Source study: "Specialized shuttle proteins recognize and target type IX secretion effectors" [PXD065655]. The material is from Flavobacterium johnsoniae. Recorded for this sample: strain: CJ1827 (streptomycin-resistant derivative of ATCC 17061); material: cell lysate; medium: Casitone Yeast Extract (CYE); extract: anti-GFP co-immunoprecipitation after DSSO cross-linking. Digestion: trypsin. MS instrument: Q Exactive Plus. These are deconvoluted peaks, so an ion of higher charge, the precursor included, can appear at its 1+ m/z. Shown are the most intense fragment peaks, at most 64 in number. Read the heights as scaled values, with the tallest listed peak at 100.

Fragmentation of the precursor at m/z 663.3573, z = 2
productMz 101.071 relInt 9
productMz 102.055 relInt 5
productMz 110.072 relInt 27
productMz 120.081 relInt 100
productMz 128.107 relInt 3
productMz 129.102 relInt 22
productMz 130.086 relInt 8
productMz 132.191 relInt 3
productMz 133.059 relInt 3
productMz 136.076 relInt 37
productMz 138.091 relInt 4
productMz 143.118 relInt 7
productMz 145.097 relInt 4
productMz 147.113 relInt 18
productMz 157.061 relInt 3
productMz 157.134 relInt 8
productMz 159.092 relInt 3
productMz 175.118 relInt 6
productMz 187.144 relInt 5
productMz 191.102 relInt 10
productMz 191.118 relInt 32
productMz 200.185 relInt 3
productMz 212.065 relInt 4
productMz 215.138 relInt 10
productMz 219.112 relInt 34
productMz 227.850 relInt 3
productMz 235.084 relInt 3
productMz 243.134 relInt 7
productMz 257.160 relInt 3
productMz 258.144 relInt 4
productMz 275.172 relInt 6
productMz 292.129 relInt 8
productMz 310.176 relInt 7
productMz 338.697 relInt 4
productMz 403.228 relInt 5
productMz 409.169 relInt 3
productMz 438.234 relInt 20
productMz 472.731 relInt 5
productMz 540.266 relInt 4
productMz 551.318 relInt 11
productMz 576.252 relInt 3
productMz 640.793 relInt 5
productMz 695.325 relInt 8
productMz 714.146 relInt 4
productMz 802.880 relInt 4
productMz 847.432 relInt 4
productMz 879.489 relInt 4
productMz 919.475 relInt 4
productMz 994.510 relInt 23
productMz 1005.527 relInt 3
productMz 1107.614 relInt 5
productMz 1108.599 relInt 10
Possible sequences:
  FALDNTLLYQK (99%)
Elemental formula: C62H96N14O18
Calculated mass: 1324.7027 Da
Explained intensity: 67%
Backbone bonds with an ion: 7 of 10
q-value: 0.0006
Measured neutral mass: 1324.700 Da
Annotated peaks: 101.071: imm. Q; 120.081: imm. F; 129.102: y_1-H2O; 130.086: y_1-NH3; 136.076: imm. Y; 147.113: y_1; 187.144: internal TL-CO; 191.118: a_2; 215.138: internal TL; 219.112: b_2; 257.160: y_2-H2O; 258.144: y_2-NH3; 275.172: y_2; 292.129: internal YQ; 438.234: y_3; 551.318: y_4; 879.489: y_7; 994.510: y_8; 1107.614: y_9